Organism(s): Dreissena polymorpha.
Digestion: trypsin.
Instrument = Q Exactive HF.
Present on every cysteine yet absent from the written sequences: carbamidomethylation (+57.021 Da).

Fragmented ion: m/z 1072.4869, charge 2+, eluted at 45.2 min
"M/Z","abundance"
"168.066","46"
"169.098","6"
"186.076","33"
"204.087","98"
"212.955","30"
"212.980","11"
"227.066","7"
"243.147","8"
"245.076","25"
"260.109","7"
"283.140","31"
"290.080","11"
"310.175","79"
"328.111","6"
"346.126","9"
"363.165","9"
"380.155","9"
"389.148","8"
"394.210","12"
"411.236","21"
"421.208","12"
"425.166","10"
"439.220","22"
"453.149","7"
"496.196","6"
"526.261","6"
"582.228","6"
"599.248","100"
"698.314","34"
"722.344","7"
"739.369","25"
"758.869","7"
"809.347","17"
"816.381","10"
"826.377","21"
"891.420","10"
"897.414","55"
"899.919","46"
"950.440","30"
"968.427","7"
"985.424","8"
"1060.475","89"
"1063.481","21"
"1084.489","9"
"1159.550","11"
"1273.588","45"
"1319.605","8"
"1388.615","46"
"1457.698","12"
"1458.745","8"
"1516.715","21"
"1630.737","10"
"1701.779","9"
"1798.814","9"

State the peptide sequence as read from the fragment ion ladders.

The uncharged mass of the precursor at m/z 1072.4869 (2+) is 2142.959 Da.

Beginning at water plus a proton (19.018), read the y ions from the C-terminus:
y2 310.175: +291.157 = possibly K + Y
y3 439.220: +129.045 = E
y4 599.248: +160.028 = C(+57.02)
y5 698.314: +99.066 = V
y6 826.377: +128.063 = Q
y7 897.414: +71.037 = A
y8 1060.475: +163.061 = Y
y9 1159.550: +99.075 = V
y10 1273.588: +114.038 = N
y11 1388.615: +115.027 = D
y12 1516.715: +128.100 = K
y14 1701.779: +185.064 = possibly A + N, or G + Q
y15 1798.814: +97.035 = P
Delta mass, final y ion to intact peptide (MH+): 345.15 = an unresolved gap

b ions in order from the N-terminus, measured from a proton (1.007):
b2 245.076: +244.069 = possibly D + E, or M(+15.99) + P
b3 346.126: +101.050 = T
b ion 985.424: +639.298 = an unresolved gap
b ion 1084.489: +99.065 = V

Sequence with mass gaps: [244.069 Da]TP[185.064 Da]KDNVYAQVCE[291.157 Da].

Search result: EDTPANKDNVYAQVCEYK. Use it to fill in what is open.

244.069: ED, 244.070 by calculation
185.064: AN, 185.080 by calculation
291.157: YK, 291.158 by calculation
The whole peptide comes to 2142.953 Da, against 2142.959 measured.

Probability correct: 0.99
Fragment ions: int. PA (169.098); b2-H2O (227.066); int. NK (243.147); b2 (245.076); int. PAN (283.140); int. CE (290.080); y2 (310.175); b3-H2O (328.111); b3 (346.126); int. YAQ (363.165); int. VCE (389.148); int. PANK (411.236); y3-H2O (421.208); b4-H2O (425.166); y3 (439.220); b5-H2O (496.196); int. PANKD (526.261); y4-NH3 (582.228); y4 (599.248); y5 (698.314); y12²⁺ (758.869); y6-NH3 (809.347); y6 (826.377); y15-NH3²⁺ (891.420); y7 (897.414); y15²⁺ (899.919); y16²⁺ (950.440); b9 (985.424); y8 (1060.475); p-H2O²⁺ (1063.481); b10 (1084.489); y9 (1159.550); y10 (1273.588); y11 (1388.615); y12 (1516.715); y13 (1630.737); y14 (1701.779); y15 (1798.814)